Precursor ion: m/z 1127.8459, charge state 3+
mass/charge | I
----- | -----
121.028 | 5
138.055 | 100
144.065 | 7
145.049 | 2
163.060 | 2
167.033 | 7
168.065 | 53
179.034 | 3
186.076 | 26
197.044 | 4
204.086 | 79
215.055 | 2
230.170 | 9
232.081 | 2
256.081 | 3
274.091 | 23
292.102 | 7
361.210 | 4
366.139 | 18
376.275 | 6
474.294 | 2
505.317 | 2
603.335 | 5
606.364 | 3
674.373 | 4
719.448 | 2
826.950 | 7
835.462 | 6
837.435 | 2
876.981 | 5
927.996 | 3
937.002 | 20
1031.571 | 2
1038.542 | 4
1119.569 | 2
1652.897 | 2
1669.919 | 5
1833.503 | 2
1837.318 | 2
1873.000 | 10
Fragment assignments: y1 (376.28); y2 (505.32); y3 (606.36); y4 (719.45); b1 (361.21); b2 (474.29); b3 (603.34); b4 (674.37); b5 (837.44); HexNAc fragment (138.06); HexNAc fragment (144.07); HexNAc-2H2O (168.07); HexNAc-H2O (186.08); HexNAc (204.09); NeuAc-H2O (274.09); NeuAc (292.10); HexHexNAc (366.14); Y0^2 (835.46); Y1^2 (937.00); Y2^2 (1038.54); Y3^2 (1119.57); Y0 (1669.92); Y1 (1873.00); intact tag (230.17)
Leading candidate: (tmt)-MLEAYN(HexNAc3Hex5NeuAc1)LTEK(tmt) with an M+1 precursor (prob. 90%)
PTMs: a TMT 6/10/11-plex tag on the N-terminus, an N-glycan of composition HexNAc3Hex5NeuAc1 on N6 and a TMT 6/10/11-plex tag on K10
Bonds covered: 9 of 9
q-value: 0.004
Organism: Mus musculus
Stretches of unproven order: none

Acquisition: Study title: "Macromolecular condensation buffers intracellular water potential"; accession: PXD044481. organism=Mus musculus. Experimental condition: material: primary lung fibroblasts; tmt channels: control, hypoosmotic, hyperosmotic, low temperature, high temperature (duplicates) mixed in one run. Proteins were cut into peptides with trypsin. Instrument: Q Exactive (fragmentation by HCD).